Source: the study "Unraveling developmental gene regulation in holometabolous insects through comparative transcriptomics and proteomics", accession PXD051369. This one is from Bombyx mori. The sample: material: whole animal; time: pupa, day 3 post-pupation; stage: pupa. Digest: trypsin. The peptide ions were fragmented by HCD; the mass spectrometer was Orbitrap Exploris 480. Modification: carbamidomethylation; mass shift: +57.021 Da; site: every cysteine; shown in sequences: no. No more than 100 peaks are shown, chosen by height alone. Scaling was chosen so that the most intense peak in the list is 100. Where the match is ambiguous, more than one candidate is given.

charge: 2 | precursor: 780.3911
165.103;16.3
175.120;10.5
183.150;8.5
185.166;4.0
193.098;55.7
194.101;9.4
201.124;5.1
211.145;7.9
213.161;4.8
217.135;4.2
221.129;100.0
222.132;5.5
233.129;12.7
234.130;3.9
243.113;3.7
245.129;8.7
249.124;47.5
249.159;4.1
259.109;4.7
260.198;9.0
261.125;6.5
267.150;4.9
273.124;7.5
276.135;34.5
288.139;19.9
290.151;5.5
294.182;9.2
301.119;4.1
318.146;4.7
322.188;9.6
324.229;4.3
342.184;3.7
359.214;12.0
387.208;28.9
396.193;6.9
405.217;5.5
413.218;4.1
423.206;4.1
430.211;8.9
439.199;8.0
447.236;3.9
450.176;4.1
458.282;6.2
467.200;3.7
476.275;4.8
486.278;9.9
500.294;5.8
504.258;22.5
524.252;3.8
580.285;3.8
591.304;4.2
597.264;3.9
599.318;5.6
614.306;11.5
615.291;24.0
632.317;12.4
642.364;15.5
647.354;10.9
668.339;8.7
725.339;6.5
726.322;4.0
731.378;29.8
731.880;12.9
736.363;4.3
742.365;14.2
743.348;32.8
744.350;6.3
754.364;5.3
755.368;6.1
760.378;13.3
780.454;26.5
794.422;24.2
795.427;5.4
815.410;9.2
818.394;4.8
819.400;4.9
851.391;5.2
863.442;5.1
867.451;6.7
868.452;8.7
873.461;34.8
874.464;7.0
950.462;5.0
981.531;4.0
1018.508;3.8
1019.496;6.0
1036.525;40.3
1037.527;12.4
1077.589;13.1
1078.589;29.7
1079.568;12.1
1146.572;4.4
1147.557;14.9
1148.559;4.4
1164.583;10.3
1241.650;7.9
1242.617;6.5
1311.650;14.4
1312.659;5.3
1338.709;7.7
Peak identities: 294.182: y2 +FK, 447.236: y3 +H[Oxidation], 504.258: y4 +G, 632.317: y5 +Q, 760.378: y6 +Q, 873.461: y7 +L, 1036.525: y8 +Y, 1164.583: y9 +Q, 1311.650: y10 +F, 249.124: b2 +TF, 396.193: b3 +F, 524.252: b4 +Q, 430.211: y3-17, 615.291: y5-17, 743.348: y6-17, 1019.496: y8-17, 1147.557: y9-17, 221.129: a2, 405.217: QYL internal, 423.206: FFQ internal, 439.199: FQY internal, 467.200: QQGH[Oxidation] internal, 222.132: a2 iso1, 744.350: y6-17 iso1, 874.464: y7 iso1, 1037.527: y8 iso1, 1148.559: y9-17 iso1, 1312.659: y10 iso1
Ranking:
* TFFQYLQQGH[Oxidation]FK (90%)
Chemical formula: C75H102N18O19
Mass error: +6.9 ppm
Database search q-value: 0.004
Observed mass: 1558.768 Da
Residues whose order the peaks leave open: T1-F2, F11-K12